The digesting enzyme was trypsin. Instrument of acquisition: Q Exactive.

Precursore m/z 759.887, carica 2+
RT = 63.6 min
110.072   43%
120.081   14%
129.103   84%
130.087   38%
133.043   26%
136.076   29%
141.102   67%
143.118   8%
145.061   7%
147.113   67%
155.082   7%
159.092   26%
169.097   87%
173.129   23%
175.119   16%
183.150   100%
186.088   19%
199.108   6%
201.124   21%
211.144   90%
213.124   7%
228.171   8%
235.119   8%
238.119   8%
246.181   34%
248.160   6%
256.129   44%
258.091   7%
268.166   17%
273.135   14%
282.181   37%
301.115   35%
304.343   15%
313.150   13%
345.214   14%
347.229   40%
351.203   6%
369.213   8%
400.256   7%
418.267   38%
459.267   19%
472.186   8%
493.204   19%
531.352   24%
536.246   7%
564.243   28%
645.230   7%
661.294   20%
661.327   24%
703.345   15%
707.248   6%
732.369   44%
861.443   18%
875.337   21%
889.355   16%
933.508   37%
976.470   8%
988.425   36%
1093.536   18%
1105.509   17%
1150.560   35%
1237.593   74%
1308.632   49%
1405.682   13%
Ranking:
#1 LPASGC[Carbamidomethyl]GDMVLATVK - 99%
Modified residues: carbamidomethylation on C6 | Share of listed intensity explained: 69% | Backbone bonds with an ion: 12 of 14 | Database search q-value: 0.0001 | Neutral mass: 1517.759 Da | Stretches of unproven order: G7-M9
What each peak is:
- 129.103: y1-H2O
- 130.087: y1-NH3
- 133.043: immonium C(cam)
- 141.102: int(PA-CO)
- 145.061: int(SG)
- 147.113: y1
- 169.097: int(PA)
- 173.129: int(TV-CO)
- 183.150: a2
- 201.124: int(TV)
- 211.144: b2
- 228.171: y2-H2O
- 238.119: int(PAS-H2O)
- 246.181: y2
- 256.129: int(PAS)
- 282.181: b3
- 313.150: int(PASG)
- 347.229: y3
- 351.203: b4-H2O
- 369.213: b4
- 400.256: y4-H2O
- 418.267: y4
- 531.352: y5
- 703.345: y14(2+)
- 889.355: b9
- 933.508: y9
- 988.425: b10
- 1093.536: y10
- 1150.560: y11
- 1237.593: y12
- 1308.632: y13
- 1405.682: y14
Likely interfering peptide: ANDLEDSISDIGNR [z=2] - y1 175.119, b2 186.088, b3 301.115, y4 459.267, y6 661.327, y8 861.443, y9 976.470, y10 1105.509